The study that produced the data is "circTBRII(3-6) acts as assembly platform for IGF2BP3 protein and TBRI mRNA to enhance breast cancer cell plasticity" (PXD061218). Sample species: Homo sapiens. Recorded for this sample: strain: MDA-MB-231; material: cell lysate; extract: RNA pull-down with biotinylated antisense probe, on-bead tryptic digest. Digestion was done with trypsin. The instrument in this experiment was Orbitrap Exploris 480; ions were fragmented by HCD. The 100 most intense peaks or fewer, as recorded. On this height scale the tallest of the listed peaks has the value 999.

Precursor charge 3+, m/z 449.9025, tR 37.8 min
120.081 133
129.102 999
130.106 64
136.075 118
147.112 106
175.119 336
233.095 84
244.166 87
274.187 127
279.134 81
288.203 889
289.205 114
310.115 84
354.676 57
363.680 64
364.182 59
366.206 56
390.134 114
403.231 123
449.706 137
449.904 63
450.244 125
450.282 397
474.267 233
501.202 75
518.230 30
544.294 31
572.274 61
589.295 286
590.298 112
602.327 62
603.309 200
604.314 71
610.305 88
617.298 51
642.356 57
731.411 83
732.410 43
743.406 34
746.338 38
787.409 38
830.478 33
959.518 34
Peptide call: KMEEVKEAN[Deamidated]IR
Confidence: high
PTMs: deamidation on N9; Calculated monoisotopic mass: 1346.6864 Da; Matched intensity: 43%; Bonds covered: 9 of 10; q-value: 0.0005; Protein match: Poly [ADP-ribose] polymerase 1 (PARP1, P09874); Position in protein: 442-452; Order not shown by the fragments: M2-E3
Matched peaks:
- 288.203: y2
- 175.119: y1
- 474.267: y4
- 603.309: y5
- 403.231: y3
- 390.134: int(MEE)
- 289.205: y2 iso1
- 610.305: y10²⁺
- 731.411: y6
- 501.202: b4-NH3
- 604.314: y5 iso1
- 449.904: precursor³⁺
- 366.206: y6²⁺
- 617.298: b5
- 732.410: y6 iso1
- 959.518: y8
- 830.478: y7
- 518.230: b4